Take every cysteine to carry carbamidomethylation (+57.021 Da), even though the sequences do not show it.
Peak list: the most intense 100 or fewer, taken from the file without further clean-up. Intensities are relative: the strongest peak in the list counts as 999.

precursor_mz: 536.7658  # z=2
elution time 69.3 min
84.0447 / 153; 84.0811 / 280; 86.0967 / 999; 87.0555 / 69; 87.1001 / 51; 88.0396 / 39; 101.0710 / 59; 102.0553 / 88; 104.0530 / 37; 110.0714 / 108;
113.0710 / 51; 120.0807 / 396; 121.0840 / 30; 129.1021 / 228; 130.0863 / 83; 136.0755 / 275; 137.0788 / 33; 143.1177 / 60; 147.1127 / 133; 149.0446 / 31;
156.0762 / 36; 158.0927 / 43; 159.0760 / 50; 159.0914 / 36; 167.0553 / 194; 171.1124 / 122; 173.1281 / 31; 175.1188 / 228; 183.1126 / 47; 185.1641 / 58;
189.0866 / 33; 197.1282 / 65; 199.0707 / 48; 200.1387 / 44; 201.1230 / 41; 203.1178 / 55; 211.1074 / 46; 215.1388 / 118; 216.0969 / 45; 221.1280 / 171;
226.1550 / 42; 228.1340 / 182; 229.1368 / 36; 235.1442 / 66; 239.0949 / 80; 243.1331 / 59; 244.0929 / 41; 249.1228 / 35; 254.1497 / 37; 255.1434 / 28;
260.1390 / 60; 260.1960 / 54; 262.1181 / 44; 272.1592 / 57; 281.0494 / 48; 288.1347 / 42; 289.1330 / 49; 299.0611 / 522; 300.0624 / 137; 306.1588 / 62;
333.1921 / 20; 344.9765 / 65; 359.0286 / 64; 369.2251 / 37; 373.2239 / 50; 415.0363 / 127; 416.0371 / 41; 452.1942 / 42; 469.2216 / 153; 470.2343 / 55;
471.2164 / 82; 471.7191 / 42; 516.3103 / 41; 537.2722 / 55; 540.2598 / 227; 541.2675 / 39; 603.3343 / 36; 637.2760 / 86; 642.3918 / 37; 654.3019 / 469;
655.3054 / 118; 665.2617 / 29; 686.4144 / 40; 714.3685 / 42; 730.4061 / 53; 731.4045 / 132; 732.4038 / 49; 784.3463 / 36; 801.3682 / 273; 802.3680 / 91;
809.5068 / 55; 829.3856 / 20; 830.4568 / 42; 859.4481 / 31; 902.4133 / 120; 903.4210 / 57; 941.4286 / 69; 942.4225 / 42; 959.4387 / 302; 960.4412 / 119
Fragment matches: y1 175.1188, y2 306.1588, y3 469.2216, y4 540.2598, y5 654.3019, y6 801.3682, y7 902.4133, y8 959.4387, b2 171.1124, b3 272.1592, y1-NH3 158.0927, y2-NH3 289.1330, y3-NH3 452.1942, y4-NH3^2 262.1181, y5-NH3 637.2760, y6-NH3 784.3463, y8-H2O 941.4286, y8-H2O^2 471.2164, b3-H2O 254.1497, a2 143.1177, internal GT 159.0760, internal TF-CO 221.1280, internal TF 249.1228, immonium L/I 86.0967, immonium N 87.0555, immonium M 104.0530, immonium F 120.0807, immonium Y 136.0755, immonium L/I M+1 87.1001, immonium F M+1 121.0840, immonium Y M+1 137.0788, y8-H2O^2 M+1 471.7191, y4 M+1 541.2675, y5 M+1 655.3054, y6 M+1 802.3680, y7 M+1 903.4210, y8 M+1 960.4412
What it could be:
  LGTFNAYMR 0.99
Modifications: none
Calculated monoisotopic mass: 1071.5172 Da
Measured neutral mass: 1071.517 Da
Order taken from the database: none

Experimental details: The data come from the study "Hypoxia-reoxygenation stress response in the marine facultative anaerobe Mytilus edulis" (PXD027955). Sample origin: Mytilus edulis. The sample: material: digestive gland mitochondria; extract: phosphoprotein enrichment; treatment: hypoxia-reoxygenation (10 min anoxia, 15 min reoxygenation). Proteins were proteolysed with trypsin. These spectra were measured on Q Exactive.